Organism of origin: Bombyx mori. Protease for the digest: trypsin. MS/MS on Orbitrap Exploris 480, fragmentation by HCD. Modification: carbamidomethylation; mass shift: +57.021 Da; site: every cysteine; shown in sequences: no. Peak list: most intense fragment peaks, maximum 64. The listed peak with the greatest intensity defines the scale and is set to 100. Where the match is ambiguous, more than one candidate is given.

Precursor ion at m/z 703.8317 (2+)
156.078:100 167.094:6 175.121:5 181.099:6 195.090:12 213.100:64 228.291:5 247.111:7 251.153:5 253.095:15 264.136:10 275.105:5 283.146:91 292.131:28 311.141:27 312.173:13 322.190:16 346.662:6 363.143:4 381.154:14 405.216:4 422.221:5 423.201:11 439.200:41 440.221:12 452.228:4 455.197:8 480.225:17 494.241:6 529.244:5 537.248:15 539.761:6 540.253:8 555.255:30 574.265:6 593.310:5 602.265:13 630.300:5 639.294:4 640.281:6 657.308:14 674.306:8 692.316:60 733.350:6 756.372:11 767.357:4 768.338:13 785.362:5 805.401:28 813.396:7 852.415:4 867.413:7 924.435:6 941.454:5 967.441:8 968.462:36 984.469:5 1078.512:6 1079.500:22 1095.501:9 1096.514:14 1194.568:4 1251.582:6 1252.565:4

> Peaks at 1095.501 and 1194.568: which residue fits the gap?
The gap amounts to 99.067; the matching residue is valine (V) at residue mass 99.068.

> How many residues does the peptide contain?
It contains 11 residues.

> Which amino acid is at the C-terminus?
Histidine, symbol H.

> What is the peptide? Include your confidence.
FYQYIHDQVGH, 0.99

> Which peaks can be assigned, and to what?
156.08 y1 | 195.09 y2-H2O | 213.10 y2 | 251.15 int IH | 253.10 int HD | 264.14 int YQ-CO | 283.15 a2 | 292.13 int YQ | 311.14 b2 | 312.17 y3 | 346.66 y6 2+ | 381.15 int HDQ | 405.22 int QYI | 423.20 y4-NH3 | 439.20 b3 | 455.20 int YQY | 480.23 int HDQV | 494.24 int IHDQ | 529.24 int YIHD | 537.25 y5-H2O | 539.76 y9-H2O 2+ | 540.25 y9-NH3 2+ | 555.26 y5 | 602.27 b4 | 630.30 y10 2+ | 674.31 y6-H2O | 692.32 y6 | 805.40 y7 | 852.42 b6 | 967.44 b7 | 968.46 y8 | 1078.51 y9-H2O | 1079.50 y9-NH3 | 1095.50 b8 | 1096.51 y9 | 1194.57 b9 | 1251.58 b10

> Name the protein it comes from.
Egg-specific protein (693022, Q17219), residues 377 to 387.